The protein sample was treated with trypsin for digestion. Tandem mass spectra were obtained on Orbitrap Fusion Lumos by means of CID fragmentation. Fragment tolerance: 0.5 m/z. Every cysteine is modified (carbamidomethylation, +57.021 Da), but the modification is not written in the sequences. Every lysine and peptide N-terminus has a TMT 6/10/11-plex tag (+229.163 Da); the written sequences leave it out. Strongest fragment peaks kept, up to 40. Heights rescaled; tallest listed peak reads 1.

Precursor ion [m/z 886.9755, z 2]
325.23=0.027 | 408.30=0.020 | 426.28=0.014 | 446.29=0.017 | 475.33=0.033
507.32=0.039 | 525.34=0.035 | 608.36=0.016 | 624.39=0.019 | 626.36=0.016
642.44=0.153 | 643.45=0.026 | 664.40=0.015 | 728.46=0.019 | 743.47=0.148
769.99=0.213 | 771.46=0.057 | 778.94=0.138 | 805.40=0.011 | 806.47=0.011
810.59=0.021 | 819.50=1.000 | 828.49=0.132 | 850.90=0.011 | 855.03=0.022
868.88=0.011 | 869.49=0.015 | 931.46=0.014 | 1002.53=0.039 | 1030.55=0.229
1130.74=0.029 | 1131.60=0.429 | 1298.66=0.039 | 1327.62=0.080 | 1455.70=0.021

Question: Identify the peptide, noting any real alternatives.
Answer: ASSPAQCVTPVQTVV
Confidence: firm

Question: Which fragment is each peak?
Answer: y4 = 446.29; y6 = 642.44; y7 = 743.47; y10 = 1130.74; y12 = 1298.66; b3 = 475.33; b6 = 771.46; b7 = 931.46; b8 = 1030.55; b9 = 1131.60; b11 = 1327.62; y6-18 = 624.39